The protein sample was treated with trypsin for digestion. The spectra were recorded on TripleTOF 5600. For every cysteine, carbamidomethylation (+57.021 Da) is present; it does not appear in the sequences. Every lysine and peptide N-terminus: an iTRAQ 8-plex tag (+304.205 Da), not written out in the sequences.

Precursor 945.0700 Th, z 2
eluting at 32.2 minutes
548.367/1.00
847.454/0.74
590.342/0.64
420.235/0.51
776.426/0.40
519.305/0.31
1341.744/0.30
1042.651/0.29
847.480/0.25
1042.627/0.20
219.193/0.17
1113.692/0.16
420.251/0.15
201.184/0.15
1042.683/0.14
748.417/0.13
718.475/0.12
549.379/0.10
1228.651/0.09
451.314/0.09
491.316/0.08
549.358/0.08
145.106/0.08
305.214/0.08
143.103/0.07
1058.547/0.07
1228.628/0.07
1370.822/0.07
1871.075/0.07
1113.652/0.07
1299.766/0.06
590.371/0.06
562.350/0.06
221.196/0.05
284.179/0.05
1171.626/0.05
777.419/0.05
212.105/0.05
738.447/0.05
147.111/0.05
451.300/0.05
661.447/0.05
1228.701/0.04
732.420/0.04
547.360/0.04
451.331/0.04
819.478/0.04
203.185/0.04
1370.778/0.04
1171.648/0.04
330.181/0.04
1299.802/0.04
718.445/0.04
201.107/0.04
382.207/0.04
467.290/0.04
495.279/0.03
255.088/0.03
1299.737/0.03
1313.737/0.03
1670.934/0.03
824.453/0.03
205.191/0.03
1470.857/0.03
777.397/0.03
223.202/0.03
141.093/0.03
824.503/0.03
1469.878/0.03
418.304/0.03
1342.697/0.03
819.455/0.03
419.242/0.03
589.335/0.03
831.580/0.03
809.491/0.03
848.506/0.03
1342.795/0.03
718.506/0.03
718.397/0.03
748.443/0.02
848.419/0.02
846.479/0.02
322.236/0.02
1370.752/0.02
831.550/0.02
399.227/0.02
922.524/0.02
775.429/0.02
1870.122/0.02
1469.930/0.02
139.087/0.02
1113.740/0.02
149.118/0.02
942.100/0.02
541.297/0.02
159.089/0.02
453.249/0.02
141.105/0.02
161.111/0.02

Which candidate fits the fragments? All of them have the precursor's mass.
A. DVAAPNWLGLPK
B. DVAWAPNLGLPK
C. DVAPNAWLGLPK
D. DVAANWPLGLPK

B.

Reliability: almost certain
Annotation: y_1 at 451.314, y_2 at 548.367, y_3 at 661.447, y_4 at 718.475, y_5 at 831.550, y_7 at 1042.651, y_8 at 1113.692, y_9 at 1299.766, y_10 at 1370.822, y_11 at 1469.878, b_1 at 420.235, b_2 at 519.305, b_3 at 590.342, b_4 at 776.426, b_5 at 847.454, b_7 at 1058.547, b_8 at 1171.648, b_9 at 1228.651, b_10 at 1341.744, a_2 at 491.316, a_3 at 562.350, a_10 at 1313.737, internal-PNLG at 382.207, Imm-W at 159.089, whole tag at 305.214